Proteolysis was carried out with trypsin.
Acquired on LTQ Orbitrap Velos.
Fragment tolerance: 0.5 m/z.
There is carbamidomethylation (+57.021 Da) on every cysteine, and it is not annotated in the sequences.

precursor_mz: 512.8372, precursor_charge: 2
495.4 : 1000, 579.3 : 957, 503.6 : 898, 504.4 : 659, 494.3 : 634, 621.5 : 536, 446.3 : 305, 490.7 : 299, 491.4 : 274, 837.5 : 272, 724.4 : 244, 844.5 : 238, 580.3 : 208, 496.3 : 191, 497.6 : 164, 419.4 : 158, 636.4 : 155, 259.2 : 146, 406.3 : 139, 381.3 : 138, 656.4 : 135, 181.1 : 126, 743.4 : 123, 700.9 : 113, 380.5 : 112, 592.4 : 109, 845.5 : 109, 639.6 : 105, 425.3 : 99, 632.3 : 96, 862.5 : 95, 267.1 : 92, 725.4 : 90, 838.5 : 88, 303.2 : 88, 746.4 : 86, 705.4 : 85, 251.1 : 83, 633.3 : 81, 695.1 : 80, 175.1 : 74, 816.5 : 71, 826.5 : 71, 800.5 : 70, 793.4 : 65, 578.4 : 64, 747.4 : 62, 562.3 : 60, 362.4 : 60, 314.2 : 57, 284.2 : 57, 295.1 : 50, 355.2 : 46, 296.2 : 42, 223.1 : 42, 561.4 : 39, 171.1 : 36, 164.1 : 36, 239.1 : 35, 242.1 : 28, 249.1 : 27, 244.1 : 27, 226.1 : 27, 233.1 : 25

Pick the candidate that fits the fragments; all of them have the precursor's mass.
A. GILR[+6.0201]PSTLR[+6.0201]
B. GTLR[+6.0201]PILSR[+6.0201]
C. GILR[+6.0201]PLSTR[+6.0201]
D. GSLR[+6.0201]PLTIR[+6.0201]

C

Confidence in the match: almost certain, 99%
Fragment annotation:
181.1 y1
579.3 y5
171.1 b2
284.2 b3
446.3 b4
656.4 b6
743.4 b7
844.5 b8
164.1 y1-NH3
561.4 y5-H2O
562.3 y5-NH3
724.4 y6-NH3
837.5 y7-NH3
826.5 b8-H2O
816.5 a8
503.6 precursor-H2O²⁺
580.3 y5 iso1
838.5 y7-NH3 iso1
845.5 b8 iso1